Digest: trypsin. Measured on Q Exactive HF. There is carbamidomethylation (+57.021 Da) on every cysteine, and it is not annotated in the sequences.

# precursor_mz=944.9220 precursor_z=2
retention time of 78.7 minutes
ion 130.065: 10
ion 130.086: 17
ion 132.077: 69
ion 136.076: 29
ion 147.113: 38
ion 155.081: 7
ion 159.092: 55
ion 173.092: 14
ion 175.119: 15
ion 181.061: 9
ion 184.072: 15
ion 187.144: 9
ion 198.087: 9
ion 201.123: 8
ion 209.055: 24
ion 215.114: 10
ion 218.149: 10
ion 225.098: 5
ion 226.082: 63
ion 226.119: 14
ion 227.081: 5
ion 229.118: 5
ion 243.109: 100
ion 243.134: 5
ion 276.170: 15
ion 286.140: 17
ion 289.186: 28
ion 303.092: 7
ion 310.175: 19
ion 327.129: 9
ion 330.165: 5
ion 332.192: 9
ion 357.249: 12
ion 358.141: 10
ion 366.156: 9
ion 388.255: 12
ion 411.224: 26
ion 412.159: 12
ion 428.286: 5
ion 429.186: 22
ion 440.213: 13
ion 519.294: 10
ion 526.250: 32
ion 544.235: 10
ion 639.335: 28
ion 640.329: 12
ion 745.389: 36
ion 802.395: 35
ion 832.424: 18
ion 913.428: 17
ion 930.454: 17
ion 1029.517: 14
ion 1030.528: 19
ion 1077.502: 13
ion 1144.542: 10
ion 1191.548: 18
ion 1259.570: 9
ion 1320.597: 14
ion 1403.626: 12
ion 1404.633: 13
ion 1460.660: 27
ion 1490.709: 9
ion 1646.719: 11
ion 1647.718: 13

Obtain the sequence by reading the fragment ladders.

The 2+ precursor ion, m/z 944.9220, has neutral mass 1887.829 Da.

Take water plus a proton (19.018) as the start and read the y series from the C-terminus:
y1 147.113: +128.095 = K
y2 310.175: +163.062 = Y
y3 411.224: +101.049 = T
y4 526.250: +115.026 = D
y5 639.335: +113.085 = L/I
y6 802.395: +163.060 = Y
y7 930.454: +128.059 = Q
y8 1029.517: +99.063 = V
y9 1144.542: +115.025 = D
y10 1259.570: +115.028 = tentatively D
y12 1403.626: +144.056 = a gap, perhaps G + S
y13 1460.660: +57.034 = G
MH+ exceeds the last y ion by 428.18, corresponding to a stretch of undetermined residues

b series, read from the N-terminus, starting from a proton (1.007):
b2 243.109: +242.102 = a gap, perhaps N + Q
b3 429.186: +186.077 = W

From these steps alone: {242.102}WG{144.056}{115.028}DVQYLDTYK. I and L are not distinguished.

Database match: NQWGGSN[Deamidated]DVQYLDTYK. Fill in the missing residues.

- NQ: calculated 242.102, observed 242.102
- GS: calculated 144.053, observed 144.056
- N[Deamidated]: calculated 115.027, observed 115.028
Its calculated mass is 1887.828 Da, and the precursor gives 1887.829.

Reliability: 99%
Fragment annotation:
147.113 y1
310.175 y2
411.224 y3
526.250 y4
639.335 y5
802.395 y6
930.454 y7
1029.517 y8
1144.542 y9
1259.570 y10
1403.626 y12
1460.660 y13
1646.719 y14
243.109 b2
429.186 b3
130.086 y1-NH3
913.428 y7-NH3
225.098 b2-H2O
226.082 b2-NH3
412.159 b3-NH3
215.114 a2
201.123 int(LD-CO)
229.118 int(LD)
330.165 int(LDT)
136.076 imm. Y
159.092 imm. W
1404.633 y12 iso1
1647.718 y14 iso1